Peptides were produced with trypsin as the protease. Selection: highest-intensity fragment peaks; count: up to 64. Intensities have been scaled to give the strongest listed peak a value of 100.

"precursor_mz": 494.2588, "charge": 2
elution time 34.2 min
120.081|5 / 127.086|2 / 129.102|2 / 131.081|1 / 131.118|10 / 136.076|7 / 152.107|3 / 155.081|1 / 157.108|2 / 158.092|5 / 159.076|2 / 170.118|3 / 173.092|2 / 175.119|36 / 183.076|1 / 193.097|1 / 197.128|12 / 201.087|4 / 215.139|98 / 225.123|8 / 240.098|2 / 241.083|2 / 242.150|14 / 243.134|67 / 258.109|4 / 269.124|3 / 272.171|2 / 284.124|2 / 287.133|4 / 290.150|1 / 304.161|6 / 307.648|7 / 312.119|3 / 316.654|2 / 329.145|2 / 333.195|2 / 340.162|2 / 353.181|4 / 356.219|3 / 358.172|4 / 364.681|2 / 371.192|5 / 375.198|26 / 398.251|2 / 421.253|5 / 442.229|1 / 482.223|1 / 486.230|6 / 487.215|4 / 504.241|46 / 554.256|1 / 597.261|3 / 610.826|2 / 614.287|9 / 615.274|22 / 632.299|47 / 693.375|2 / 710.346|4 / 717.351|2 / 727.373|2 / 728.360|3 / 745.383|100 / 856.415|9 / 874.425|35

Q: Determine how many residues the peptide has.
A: The peptide is 8 residues long.

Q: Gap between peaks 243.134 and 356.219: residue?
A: Spacing 113.085 -> leucine or isoleucine (L/I), residue mass 113.084.

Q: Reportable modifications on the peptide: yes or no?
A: Nope.

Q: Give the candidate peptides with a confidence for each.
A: {"LELQEAER": "almost certain"}

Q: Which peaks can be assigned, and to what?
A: y1-H2O at 157.108; y1-NH3 at 158.092; int EA-CO at 173.092; y1 at 175.119; int EA-H2O at 183.076; int EA at 201.087; a2 at 215.139; b2-H2O at 225.123; int QE-H2O at 240.098; int LQ at 242.150; b2 at 243.134; int QE at 258.109; y2-NH3 at 287.133; y2 at 304.161; y5-H2O++ at 307.648; y5++ at 316.654; int QEA at 329.145; int ELQ-H2O at 353.181; b3 at 356.219; y3-NH3 at 358.172; y6-NH3++ at 364.681; int ELQ at 371.192; y3 at 375.198; int LQEA at 442.229; y4-H2O at 486.230; y4-NH3 at 487.215; y4 at 504.241; y5-H2O at 614.287; y5-NH3 at 615.274; y5 at 632.299; y6-H2O at 727.373; y6-NH3 at 728.360; y6 at 745.383; y7-H2O at 856.415; y7 at 874.425

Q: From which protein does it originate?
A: Uncharacterized protein (PTSG_04301, F2U764, Salpingoeca rosetta), residues 358 to 365.

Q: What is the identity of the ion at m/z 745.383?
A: m/z 745.383 is y6: the last 6 residues (LQEAER), charge 1+.

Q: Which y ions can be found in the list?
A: y1, y2, y3, y4, y5, y6 and y7.